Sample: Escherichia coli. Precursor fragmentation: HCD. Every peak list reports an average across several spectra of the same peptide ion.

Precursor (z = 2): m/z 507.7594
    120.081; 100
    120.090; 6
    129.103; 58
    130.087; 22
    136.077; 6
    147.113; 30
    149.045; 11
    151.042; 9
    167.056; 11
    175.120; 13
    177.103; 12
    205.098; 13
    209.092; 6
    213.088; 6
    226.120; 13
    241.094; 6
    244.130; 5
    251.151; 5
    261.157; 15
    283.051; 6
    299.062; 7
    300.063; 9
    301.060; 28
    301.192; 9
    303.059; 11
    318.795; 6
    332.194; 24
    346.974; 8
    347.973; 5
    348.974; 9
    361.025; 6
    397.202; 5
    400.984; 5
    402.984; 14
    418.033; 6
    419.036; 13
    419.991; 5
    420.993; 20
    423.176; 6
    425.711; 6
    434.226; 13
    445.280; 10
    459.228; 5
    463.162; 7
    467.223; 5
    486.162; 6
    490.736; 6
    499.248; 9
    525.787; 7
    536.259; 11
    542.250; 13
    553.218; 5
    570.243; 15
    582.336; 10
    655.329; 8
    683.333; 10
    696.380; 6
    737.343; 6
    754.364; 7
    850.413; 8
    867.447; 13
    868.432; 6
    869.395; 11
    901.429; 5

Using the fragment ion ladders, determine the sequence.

In neutral form, the 2+ precursor at m/z 507.7594 has a mass of 1013.504 Da.

y series, C-terminal residue first, counted from water plus a proton (19.018):
y1 147.113: +128.095 = K
y2 261.157: +114.044 = N
y3 332.194: +71.037 = A
y4 445.280: +113.086 = L/I
y5 582.336: +137.056 = H
y6 696.380: +114.044 = N
y8 867.447: +171.067 = a gap that could be G + N
The last y ion falls 147.06 short of MH+, which corresponds to F

b series read N-terminus first; origin at a proton (1.007):
b2 205.098: +204.091 = a gap that could be F + G
b ion 570.243: +365.145 = a gap, left open
b ion 683.333: +113.090 = L/I
b ion 754.364: +71.031 = A
From the last b ion to the whole peptide (MH+, less water): 242.14 = a gap that could be E + L/I, or K + N

From b 205.098, y 867.447 and the neutral mass: 57.03 = G
From b 205.098, y 696.380 and the neutral mass: 114.04 = N

The spectrum matches FGNNHIANK, whose calculated mass is 1013.504 Da. These steps cannot tell L from I.

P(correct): 99%
What each peak is:
y1	147.113
y2	261.157
y3	332.194
y4	445.280
y5	582.336
y6	696.380
y8	867.447
y8^2	434.226
b2	205.098
b5	570.243
b6	683.333
b7	754.364
y1-H2O	129.103
y1-NH3	130.087
y2-NH3	244.130
y7-NH3^2	397.202
b5-NH3	553.218
b7-NH3	737.343
b8-H2O	850.413
b8-H2O^2	425.711
a2	177.103
a5	542.250
a6	655.329
p-NH3^2	499.248
internal-HI	251.151
internal-GNNH	423.176
imm F	120.081